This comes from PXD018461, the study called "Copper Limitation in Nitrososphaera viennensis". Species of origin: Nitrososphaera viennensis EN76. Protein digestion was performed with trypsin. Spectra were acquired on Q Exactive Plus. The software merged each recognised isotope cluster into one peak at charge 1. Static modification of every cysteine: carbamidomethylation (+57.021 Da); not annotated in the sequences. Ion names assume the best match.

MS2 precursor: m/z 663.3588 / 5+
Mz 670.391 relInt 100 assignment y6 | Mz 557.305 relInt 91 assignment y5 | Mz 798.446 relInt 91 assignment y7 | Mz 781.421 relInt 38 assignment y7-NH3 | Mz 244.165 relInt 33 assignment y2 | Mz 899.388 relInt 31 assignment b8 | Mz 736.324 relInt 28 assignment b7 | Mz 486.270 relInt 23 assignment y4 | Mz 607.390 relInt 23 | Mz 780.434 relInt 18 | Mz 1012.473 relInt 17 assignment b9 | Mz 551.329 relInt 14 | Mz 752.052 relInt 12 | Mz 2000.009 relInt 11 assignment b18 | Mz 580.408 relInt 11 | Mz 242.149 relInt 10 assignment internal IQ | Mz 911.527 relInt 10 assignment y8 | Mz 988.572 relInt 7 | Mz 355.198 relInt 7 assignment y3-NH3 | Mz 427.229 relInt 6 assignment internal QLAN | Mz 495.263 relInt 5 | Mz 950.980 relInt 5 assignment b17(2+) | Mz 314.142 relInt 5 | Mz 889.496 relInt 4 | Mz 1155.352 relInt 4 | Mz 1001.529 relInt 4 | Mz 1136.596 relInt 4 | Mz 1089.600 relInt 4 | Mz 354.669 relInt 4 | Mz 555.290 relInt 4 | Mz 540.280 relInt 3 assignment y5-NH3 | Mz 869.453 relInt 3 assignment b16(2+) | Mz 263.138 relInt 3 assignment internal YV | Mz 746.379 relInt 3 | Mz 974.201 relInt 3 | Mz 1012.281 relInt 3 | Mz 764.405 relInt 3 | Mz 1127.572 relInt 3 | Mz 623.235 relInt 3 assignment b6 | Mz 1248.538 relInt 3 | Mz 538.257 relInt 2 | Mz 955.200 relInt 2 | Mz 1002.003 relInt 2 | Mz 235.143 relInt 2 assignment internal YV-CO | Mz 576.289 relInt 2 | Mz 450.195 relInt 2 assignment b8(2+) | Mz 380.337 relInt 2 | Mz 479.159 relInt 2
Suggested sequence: DGPHDTIYIGKKPLMAYVTSTLIQLANQPK, highly likely
Modified residues: none | Molecular formula: C150H242N38O44S | Theoretical neutral mass: 3311.7588 Da | Share of listed intensity explained: 77% | Backbone bonds with an ion: 13 of 29 | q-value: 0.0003 | Source protein: DNA/RNA-binding protein Alba (albA2, A0A060HN46) | Location: 20-49 | Neutral mass: 3311.758 Da